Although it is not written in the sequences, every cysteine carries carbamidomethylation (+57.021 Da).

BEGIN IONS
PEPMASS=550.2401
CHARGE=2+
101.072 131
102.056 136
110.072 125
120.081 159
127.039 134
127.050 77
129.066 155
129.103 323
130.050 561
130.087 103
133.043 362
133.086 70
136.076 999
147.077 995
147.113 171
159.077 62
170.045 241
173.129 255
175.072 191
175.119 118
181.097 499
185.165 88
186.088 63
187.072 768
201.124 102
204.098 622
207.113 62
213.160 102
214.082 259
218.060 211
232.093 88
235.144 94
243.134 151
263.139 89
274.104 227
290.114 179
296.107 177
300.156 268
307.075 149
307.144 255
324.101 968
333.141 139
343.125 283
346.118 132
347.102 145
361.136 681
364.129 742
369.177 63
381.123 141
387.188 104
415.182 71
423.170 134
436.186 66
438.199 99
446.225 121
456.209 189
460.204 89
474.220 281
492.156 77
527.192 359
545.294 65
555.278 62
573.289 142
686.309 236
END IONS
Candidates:
1. SSGEIVYCGQ (prob. 0.99)
Modified residues: only the fixed ones
Elemental formula: C45H70N12O18S
Monoisotopic mass: 1098.4652 Da
Matched intensity: 75%
Backbone bonds with an ion: 8 of 9
Taxon: Mus musculus
Termini: one end was not made by the enzyme
Residues the ladder does not order: none
Labelled peaks: imm. Q at 101.07 | imm. E at 102.06 | y1-H2O+ at 129.07 | y1-NH3+ at 130.05 | imm. C(cam) at 133.04 | imm. Y at 136.08 | y1+ at 147.08 | b2+ at 175.07 | internal IV-CO at 185.17 | y2-H2O+ at 186.09 | y2-NH3+ at 187.07 | y2+ at 204.10 | internal IV at 213.16 | b3-H2O+ at 214.08 | internal CG at 218.06 | b3+ at 232.09 | internal VY-CO at 235.14 | internal EI at 243.13 | internal VY at 263.14 | internal SGE at 274.10 | internal YC-CO at 296.11 | internal GEI at 300.16 | internal YC at 324.10 | a4+ at 333.14 | b4-H2O+ at 343.13 | y3-H2O+ at 346.12 | y3-NH3+ at 347.10 | b4+ at 361.14 | y3+ at 364.13 | internal YCG at 381.12 | internal SGEI at 387.19 | internal VYC at 423.17 | a5+ at 446.23 | b5-H2O+ at 456.21 | b5+ at 474.22 | y4+ at 527.19 | a6+ at 545.29 | b6-H2O+ at 555.28 | b6+ at 573.29

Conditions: Organism: Mus musculus. Digestion of the proteins employed trypsin. MS used: Q Exactive HF. Note that fragments of known charge are reported as if singly charged.